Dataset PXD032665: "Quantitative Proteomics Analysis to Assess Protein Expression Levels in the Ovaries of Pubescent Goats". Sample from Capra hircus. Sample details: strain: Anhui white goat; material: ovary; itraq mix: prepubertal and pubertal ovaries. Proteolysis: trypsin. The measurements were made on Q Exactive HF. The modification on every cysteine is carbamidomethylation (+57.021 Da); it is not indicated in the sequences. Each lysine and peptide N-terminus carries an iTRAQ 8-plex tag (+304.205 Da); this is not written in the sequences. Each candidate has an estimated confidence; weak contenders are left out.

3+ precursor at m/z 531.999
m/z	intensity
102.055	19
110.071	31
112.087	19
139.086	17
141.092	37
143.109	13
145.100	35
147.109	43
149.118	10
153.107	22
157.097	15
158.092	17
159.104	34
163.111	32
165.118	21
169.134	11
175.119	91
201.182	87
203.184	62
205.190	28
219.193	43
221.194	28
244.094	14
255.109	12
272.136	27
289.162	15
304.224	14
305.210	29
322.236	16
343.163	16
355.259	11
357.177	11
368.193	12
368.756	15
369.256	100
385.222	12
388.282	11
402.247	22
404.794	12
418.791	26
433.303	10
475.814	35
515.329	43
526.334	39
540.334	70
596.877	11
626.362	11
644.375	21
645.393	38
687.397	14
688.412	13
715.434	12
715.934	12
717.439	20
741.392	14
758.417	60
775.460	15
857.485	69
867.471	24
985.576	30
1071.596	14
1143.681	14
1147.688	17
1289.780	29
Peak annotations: [(175.12, "y1+ +R"), (289.16, "y2+ +N"), (402.25, "y3+ +L"), (515.33, "y4+ +I"), (644.38, "y5+ +E"), (758.42, "y6+ +N"), (857.49, "y7+ +V"), (369.26, "b1++ +K"), (418.79, "b2++ +V"), (475.81, "b3++ +N"), (540.33, "b4++ +E"), (596.88, "b5++ +I"), (158.09, "y1-NH3+"), (272.14, "y2-NH3+"), (385.22, "y3-NH3+"), (626.36, "y5-H2O+"), (741.39, "y6-NH3+"), (526.33, "parent-NH3+++"), (343.16, "internal VNE"), (357.18, "internal NEI"), (102.06, "E immonium"), (112.09, "R-NH3 immonium"), (305.21, "intact tag")]
Likeliest peptide: KVNEILNR
Confidence: confident
Mods: only the fixed ones
Theoretical neutral mass: 1592.9823 Da
Share of listed intensity explained: 45%
Backbone bonds with an ion: 7 of 7
Observed mass: 1592.975 Da
Order not shown by the fragments: none